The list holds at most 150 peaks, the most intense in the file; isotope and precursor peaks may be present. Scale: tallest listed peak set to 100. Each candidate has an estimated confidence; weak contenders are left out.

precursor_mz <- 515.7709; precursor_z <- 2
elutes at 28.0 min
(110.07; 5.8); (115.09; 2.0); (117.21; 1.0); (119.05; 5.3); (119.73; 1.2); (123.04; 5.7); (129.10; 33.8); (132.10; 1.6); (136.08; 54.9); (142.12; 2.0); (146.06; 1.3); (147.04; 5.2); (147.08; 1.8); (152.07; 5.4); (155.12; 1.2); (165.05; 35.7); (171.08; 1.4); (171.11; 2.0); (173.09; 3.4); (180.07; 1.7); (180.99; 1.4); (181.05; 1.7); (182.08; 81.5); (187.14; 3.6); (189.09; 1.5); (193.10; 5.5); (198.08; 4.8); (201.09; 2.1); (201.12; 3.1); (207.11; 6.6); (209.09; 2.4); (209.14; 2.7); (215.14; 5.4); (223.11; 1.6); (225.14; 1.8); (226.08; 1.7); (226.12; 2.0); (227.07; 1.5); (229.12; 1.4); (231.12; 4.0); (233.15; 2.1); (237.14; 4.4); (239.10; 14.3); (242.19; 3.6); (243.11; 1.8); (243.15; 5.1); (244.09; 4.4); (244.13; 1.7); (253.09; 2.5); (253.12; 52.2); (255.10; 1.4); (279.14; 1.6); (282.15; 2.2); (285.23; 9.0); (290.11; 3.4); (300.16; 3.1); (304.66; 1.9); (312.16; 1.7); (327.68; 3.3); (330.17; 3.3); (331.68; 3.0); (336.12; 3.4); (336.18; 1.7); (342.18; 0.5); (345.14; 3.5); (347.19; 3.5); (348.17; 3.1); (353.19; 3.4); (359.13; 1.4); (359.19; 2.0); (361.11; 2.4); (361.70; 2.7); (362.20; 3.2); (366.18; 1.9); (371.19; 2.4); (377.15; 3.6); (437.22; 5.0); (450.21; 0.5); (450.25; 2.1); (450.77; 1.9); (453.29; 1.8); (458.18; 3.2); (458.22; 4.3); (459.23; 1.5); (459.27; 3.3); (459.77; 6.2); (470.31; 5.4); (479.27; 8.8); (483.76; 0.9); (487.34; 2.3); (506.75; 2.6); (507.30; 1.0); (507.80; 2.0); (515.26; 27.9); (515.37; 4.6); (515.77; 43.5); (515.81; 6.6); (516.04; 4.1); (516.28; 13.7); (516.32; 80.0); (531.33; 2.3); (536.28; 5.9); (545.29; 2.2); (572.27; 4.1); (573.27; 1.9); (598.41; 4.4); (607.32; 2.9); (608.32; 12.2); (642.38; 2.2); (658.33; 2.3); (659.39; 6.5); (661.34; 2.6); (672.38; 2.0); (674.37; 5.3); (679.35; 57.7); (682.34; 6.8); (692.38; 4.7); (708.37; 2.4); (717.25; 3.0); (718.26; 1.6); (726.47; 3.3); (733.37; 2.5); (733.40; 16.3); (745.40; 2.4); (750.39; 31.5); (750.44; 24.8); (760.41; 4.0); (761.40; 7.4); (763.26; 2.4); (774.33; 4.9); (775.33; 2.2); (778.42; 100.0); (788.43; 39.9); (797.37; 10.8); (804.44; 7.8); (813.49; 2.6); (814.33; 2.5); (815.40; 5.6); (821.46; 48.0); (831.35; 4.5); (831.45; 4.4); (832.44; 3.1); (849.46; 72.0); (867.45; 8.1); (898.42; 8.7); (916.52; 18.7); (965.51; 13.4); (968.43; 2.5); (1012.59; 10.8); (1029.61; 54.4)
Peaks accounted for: 182.08 -> y1; 253.12 -> y2; 243.15 -> b2; 479.27 -> b4; 608.32 -> b5; 304.66 -> b5(2+); 679.35 -> b6; 778.42 -> b7; 849.46 -> b8; 225.14 -> b2-H2O; 226.12 -> b2-NH3; 362.20 -> b3-H2O; 661.34 -> b6-H2O; 760.41 -> b7-H2O; 761.40 -> b7-NH3; 831.45 -> b8-H2O; 832.44 -> b8-NH3; 821.46 -> a8; 171.11 -> int(AV); 173.09 -> int(EA-CO); 201.09 -> int(EA); 201.12 -> int(VE-CO); 209.14 -> int(HV-CO); 229.12 -> int(VE); 237.14 -> int(HV); 282.15 -> int(VEA-H2O); 300.16 -> int(VEA); 348.17 -> int(HVE-H2O); 366.18 -> int(HVE); 371.19 -> int(EAVA); 437.22 -> int(HVEA); 110.07 -> imm H; 136.08 -> imm Y
Peptide call: NKHVEAVAY - 99%
Chemical formula: C46H71N13O14
Monoisotopic mass: 1029.5243 Da
Intensity explained: 42%
Source protein: Small glutamine-rich tetratricopeptide repeat-containing protein alpha (SGTA, O43765)
Taxon: Homo sapiens
Order taken from the database: N1-K2, H3-V4

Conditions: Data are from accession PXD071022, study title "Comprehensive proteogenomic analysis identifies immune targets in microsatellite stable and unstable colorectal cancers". The biological material was derived from Homo sapiens. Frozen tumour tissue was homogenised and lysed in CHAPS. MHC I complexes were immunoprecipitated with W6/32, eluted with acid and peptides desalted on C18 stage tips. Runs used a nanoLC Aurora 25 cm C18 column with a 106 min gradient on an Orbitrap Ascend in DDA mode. Experimental condition: material: primary tumor tissue (colon); clinical group: colorectal adenocarcinoma; extract: HLA class I peptides (W6/32 immunoprecipitation). No protease was added before measurement. MS instrument: Orbitrap Ascend.